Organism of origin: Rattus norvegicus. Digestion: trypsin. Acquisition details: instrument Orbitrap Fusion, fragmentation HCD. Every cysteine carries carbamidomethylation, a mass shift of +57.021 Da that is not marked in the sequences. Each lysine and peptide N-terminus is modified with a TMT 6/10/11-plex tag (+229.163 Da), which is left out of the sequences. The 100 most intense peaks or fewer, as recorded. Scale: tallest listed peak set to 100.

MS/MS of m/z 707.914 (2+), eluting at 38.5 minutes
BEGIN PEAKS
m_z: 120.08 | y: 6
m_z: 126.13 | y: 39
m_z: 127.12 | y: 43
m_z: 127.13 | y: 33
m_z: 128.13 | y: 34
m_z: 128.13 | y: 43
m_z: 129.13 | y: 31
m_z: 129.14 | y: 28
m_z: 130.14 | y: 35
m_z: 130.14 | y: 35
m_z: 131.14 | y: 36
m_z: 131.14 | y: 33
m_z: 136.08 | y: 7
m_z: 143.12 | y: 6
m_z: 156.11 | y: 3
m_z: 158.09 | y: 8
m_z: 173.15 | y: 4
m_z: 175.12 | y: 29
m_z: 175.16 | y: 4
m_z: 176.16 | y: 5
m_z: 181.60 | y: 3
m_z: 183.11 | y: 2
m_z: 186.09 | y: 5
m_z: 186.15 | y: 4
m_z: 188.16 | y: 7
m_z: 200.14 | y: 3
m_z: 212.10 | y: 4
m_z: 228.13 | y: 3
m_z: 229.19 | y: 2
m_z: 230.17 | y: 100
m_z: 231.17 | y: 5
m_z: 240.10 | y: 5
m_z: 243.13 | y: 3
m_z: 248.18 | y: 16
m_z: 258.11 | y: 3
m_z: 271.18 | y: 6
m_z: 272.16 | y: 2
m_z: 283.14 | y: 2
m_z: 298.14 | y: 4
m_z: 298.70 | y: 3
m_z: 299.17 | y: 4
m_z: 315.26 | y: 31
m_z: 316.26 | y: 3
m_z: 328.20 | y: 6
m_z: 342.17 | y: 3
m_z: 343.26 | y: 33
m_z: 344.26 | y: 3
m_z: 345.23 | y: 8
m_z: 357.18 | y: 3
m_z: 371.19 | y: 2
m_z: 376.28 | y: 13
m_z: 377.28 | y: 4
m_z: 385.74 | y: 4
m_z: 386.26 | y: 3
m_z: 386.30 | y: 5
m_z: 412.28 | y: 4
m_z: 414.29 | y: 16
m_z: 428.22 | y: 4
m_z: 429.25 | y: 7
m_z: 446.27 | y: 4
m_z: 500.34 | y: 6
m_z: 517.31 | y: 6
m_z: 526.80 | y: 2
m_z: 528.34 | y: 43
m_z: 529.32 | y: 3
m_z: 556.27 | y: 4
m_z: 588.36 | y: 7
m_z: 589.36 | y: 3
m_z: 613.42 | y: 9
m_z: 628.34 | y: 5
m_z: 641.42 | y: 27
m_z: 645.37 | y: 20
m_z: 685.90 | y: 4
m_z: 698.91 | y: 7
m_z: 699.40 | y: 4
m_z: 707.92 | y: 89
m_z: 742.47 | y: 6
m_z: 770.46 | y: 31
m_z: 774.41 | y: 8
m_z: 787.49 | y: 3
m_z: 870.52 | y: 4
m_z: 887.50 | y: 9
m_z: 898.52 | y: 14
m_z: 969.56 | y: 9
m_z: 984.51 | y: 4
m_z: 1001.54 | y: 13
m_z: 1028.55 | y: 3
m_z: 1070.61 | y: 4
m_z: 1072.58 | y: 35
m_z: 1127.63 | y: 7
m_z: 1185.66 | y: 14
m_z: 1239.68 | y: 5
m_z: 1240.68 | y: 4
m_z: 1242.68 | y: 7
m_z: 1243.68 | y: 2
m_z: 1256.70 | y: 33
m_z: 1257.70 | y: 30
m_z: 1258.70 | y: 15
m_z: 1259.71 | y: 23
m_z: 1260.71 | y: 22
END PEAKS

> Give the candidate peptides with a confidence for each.
1) LANIEQATGIR (99%)

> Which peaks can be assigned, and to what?
126.13 reporter, 127.12 reporter, 127.13 reporter, 128.13 reporter, 128.13 reporter, 129.13 reporter, 129.14 reporter, 130.14 reporter, 130.14 reporter, 131.14 reporter, 131.14 reporter, 158.09 y1-NH3+, 175.12 y1+, 186.09 internal AN, 200.14 internal NI-CO, 228.13 internal NI, 230.17 intact tag, 231.17 intact tag 13C, 240.10 internal EQ-H2O, 243.13 internal IE, 258.11 internal EQ, 271.18 y2-NH3+, 272.16 internal TGI, 299.17 internal ANI, 315.26 a1+, 316.26 a1+ 13C, 328.20 y3-NH3+, 343.26 b1+, 344.26 b1+ 13C, 345.23 y3+, 357.18 internal NIE, 371.19 internal IEQ, 386.30 a2+, 414.29 b2+, 428.22 internal ANIE, 429.25 y4-NH3+, 446.27 y4+, 500.34 a3+, 517.31 y5+, 528.34 b3+, 613.42 a4+, 628.34 y6-NH3+, 641.42 b4+, 645.37 y6+, 698.91 precursor-H2O++, 699.40 precursor-NH3++, 707.92 precursor++, 742.47 a5+, 770.46 b5+, 774.41 y7+, 870.52 a6+, 887.50 y8+, 898.52 b6+, 969.56 b7+, 984.51 y9-NH3+, 1001.54 y9+, 1070.61 b8+, 1072.58 y10+, 1127.63 b9+

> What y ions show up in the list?
y1, y3, y4, y5, y6, y7, y8, y9 and y10.

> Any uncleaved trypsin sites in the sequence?
None.

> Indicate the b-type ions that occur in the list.
b1, b2, b3, b4, b5, b6, b7, b8 and b9.